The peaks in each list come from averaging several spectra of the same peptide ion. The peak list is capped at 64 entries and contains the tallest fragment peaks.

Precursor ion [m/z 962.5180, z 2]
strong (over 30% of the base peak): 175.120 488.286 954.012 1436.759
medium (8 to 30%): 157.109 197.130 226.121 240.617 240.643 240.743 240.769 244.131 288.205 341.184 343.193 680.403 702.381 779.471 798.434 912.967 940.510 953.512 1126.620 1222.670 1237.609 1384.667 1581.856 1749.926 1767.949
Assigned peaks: {"y1+": 175.120, "y4+": 488.286, "y6+": 702.381, "y10+": 1126.620, "y15+": 1581.856, "y16+": 1767.949, "b2+": 343.193, "b7+": 798.434, "b11+": 1222.670, "b13+": 1436.759, "b16+": 1749.926, "y1-H2O+": 157.109, "precursor-H2O++": 953.512, "precursor-NH3++": 954.012, "PV internal": 197.130}
Proposed sequence: RWPGSTLPVVEVDALER
Probability correct: 90%
Alternative assignments: n/a
Chemical formula: C86H138N24O26
Intensity explained: 72%
Cleavages seen: 6 of 16
Protein match: o-succinylbenzoate synthase (menC, P29208)

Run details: Sample source (organism): Escherichia coli. Precursor fragmentation: HCD.